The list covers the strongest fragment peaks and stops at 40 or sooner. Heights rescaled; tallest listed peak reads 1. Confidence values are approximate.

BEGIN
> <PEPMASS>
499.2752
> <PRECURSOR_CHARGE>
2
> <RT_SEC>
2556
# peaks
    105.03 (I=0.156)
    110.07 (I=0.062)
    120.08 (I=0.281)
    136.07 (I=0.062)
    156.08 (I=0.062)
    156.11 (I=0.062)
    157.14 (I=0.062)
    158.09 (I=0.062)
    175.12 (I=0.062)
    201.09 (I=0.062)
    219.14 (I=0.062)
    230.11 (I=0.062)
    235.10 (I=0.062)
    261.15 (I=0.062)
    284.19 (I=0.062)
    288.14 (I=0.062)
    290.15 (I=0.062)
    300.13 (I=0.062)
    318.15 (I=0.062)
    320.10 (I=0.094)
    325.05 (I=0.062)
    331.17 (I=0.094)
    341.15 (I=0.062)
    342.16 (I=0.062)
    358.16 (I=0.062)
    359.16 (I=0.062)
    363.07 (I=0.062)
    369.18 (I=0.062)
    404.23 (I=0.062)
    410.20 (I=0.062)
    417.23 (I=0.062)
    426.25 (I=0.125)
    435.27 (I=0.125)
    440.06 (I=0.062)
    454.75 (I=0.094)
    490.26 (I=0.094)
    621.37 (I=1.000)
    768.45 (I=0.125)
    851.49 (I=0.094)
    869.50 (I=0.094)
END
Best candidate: AGTFSVFIR
Confidence: 0.90
PTMs: none
Chemical formula: C47H72N12O12
Error: -3.4 ppm
Explained intensity: 55%
Bonds covered: 5 of 8
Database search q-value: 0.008
Residues whose order the peaks leave open: A1-G2, S5-V6, F7-I8
Peak assignments:
ion	m/z
imm. F	120.08
y1-NH3	158.09
y1	175.12
b3	230.11
b4-H2O	359.16
y7-H2O^2	426.25
y3	435.27
y8-H2O^2	454.75
prec-H2O^2	490.26
y5	621.37
y6	768.45
y7-H2O	851.49
y7	869.50

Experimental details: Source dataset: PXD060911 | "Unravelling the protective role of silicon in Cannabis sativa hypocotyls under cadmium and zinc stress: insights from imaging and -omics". The biological material was derived from Cannabis sativa. The study asks how cadmium and zinc stress affect bast fibre formation in young hemp hypocotyls, and whether silicon protects against them. Plants were grown as control, silicon alone, cadmium, cadmium plus silicon, zinc, and zinc plus silicon, with 4 biological replicates each. Hypocotyl cell wall proteins were extracted in fractions and analysed by proteomics alongside microscopy. Recorded for this sample: material: hypocotyl; treatment: control. Digestion enzyme: trypsin. Instrument = TripleTOF 6600; fragmentation = CID.